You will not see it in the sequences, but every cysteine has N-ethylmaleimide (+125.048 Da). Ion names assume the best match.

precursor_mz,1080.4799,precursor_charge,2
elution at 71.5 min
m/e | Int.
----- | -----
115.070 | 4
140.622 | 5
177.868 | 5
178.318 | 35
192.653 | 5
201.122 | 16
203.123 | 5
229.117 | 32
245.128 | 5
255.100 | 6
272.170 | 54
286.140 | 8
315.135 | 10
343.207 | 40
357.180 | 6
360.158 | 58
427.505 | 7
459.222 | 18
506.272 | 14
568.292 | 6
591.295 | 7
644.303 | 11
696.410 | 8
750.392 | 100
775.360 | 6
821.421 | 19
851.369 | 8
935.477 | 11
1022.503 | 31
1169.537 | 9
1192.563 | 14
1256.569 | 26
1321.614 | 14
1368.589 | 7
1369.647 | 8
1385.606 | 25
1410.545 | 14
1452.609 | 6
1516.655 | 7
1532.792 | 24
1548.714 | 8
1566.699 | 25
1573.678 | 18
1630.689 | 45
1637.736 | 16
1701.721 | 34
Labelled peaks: 272.170 [y2 +PR]; 343.207 [y3 +A]; 506.272 [y4 +Y]; 750.392 [y6 +PF]; 821.421 [y7 +A]; 935.477 [y8 +N]; 1022.503 [y9 +S]; 1169.537 [y10 +M(ox)]; 1256.569 [y11 +S]; 1385.606 [y12 +E]; 1516.655 [y13 +M]; 1573.678 [y14 +G]; 1630.689 [y15 +G]; 1701.721 [y16 +A]; 851.369 [y16++]; 229.117 [b2 +DL]; 360.158 [b3 +M]; 459.222 [b4 +V]; 644.303 [b7 +AGG]; 1410.545 [b14]; 1192.563 [y11-CH4SO]; 1321.614 [y12-CH4SO]; 1368.589 [y12-NH3]; 1566.699 [y15-CH4SO]; 1637.736 [y16-CH4SO]; 201.122 [a2]; 245.128 [internal PF]
Potential peptides:
1) DLMVAGGMESM(ox)SNAPFYAPR [0.99]
Theoretical neutral mass: 2158.9486 Da | Mass error: -1.5 ppm | Matched intensity: 80% | Bonds covered: 16 of 19 | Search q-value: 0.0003 | Precursor neutral mass: 2158.945 Da | Stretches of unproven order: D1-L2, P15-F16, P19-R20

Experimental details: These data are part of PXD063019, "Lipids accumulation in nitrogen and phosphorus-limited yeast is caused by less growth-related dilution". Organisms in this study: Yarrowia lipolytica and Rhodotorula toruloides. Conditions of this sample: strain: IFO0880; material: cells; method: label-free data-dependent acquisition, Orbitrap Fusion Lumos. Protease used: trypsin. The fragments were produced by HCD.